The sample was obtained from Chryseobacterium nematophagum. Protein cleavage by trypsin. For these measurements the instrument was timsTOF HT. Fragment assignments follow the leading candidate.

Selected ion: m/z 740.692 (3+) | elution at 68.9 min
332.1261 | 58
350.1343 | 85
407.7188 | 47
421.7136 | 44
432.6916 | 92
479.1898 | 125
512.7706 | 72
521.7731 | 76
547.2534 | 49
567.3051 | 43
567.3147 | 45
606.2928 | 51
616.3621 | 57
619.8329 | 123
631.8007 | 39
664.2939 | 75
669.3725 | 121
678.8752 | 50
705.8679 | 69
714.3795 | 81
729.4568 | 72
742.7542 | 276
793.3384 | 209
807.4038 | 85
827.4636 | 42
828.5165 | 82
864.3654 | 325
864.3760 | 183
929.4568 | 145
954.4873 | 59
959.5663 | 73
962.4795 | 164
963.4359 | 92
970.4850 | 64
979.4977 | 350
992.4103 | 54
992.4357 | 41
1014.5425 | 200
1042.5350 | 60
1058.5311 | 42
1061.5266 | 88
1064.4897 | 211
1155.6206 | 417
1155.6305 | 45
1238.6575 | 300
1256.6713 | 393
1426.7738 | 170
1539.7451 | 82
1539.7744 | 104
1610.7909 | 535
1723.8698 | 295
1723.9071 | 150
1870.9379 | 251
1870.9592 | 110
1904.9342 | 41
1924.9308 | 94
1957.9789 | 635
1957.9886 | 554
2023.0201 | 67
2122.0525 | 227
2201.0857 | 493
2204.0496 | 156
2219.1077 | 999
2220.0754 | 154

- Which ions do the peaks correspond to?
  332.1261: b3-H2O
350.1343: b3
479.1898: b4-H2O
567.3147: y5
705.8679: y12^2+
714.3795: y6
827.4636: y7
970.4850: y17-H2O^2+
979.4977: y17^2+
1539.7451: y13
1610.7909: y14
1723.8698: y15
1870.9379: y16
1957.9789: y17
2220.0754: prec

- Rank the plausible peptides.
  DFSFIAEDHMSLIFGYLSK
Estimated probability: 0.99